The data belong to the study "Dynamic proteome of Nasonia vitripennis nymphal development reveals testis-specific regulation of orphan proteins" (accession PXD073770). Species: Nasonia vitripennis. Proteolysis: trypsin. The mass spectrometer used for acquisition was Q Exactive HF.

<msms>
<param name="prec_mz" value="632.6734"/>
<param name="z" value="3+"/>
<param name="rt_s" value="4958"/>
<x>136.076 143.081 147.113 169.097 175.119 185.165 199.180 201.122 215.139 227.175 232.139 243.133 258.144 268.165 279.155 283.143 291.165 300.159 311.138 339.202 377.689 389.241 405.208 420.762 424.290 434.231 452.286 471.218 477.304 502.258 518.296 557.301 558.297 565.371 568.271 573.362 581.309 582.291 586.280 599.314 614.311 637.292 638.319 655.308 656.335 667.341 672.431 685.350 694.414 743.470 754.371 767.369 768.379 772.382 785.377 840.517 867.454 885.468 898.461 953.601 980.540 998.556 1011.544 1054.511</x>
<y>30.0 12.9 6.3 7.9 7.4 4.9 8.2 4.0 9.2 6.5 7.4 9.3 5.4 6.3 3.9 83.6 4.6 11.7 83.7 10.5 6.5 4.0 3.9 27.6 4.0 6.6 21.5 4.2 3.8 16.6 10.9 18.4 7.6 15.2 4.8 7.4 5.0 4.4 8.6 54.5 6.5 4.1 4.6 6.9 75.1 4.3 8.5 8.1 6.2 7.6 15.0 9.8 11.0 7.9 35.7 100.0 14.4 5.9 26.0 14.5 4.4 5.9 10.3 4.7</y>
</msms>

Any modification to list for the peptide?
Modifications to report: none.

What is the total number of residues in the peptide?
Its length is 20 residues.

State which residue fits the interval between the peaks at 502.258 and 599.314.
Subtraction gives 97.056, which matches the residue mass of proline (P) (97.053).

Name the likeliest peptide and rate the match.
1. AAEGSGLVSILLEGPPNSGK [0.99]

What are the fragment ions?
143.08: b2
147.11: y1
199.18: internal IL-28
201.12: internal SI
215.14: internal LE-28
227.18: internal IL
243.13: internal LE
258.14: internal SGL
291.17: y3
300.16: y6(2+)
311.14: b4-18
405.21: y4
502.26: y5
568.27: b7-18
581.31: y6-18
582.29: y6-17
586.28: b7
599.31: y6
638.32: y7-18
656.34: y7
667.34: b8-18
685.35: b8
754.37: b9-18
767.37: y8-18
772.38: b9
785.38: y8
867.45: b10-18
885.47: b10
898.46: y9
980.54: b11-18
998.56: b11
1011.54: y10

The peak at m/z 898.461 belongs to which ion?
The peak at m/z 898.461 is assigned to y9, which represents the last 9 residues (LEGPPNSGK), charge 1+.

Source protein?
Vesicle-fusing ATPase (A0A7M7QVM7), residues 534 to 553; it is shared, with other genes numbering 1.